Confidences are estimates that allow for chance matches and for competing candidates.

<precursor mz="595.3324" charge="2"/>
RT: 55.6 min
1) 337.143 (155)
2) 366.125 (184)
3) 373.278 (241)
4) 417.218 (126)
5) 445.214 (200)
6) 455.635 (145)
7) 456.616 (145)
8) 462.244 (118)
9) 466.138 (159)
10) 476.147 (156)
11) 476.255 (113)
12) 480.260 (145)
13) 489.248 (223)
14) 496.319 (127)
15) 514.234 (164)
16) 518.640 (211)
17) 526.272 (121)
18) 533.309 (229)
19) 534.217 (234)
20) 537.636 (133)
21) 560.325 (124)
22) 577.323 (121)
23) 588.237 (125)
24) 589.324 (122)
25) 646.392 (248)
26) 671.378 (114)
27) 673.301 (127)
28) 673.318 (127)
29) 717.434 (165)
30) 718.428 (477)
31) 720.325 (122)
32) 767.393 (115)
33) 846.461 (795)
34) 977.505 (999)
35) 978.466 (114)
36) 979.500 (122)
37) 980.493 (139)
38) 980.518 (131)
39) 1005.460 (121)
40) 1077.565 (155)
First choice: LVMEAIC(+57.02)ILK, 99%
Modifications: carbamidomethylation on C7
Molecular formula: C53H96N12O14S2
Monoisotopic mass: 1188.6610 Da
Error: -9.1 ppm
Intensity explained: 37%
Backbone bonds with an ion: 6 of 9
Order not fixed by the main ion series: L1-V2, I8-K10
Annotation: 373.278 -> y3+, 480.260 -> y8-H2O++, 526.272 -> b5-H2O+, 533.309 -> y4+, 646.392 -> y5+, 717.434 -> y6+, 846.461 -> y7+, 977.505 -> y8+

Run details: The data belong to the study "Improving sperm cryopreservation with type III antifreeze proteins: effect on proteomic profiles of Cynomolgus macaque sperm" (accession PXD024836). Sample conditions: organism: Macaca fascicularis; material: sperm. The protein sample was treated with trypsin for digestion. Mass spectrometer: timsTOF Pro.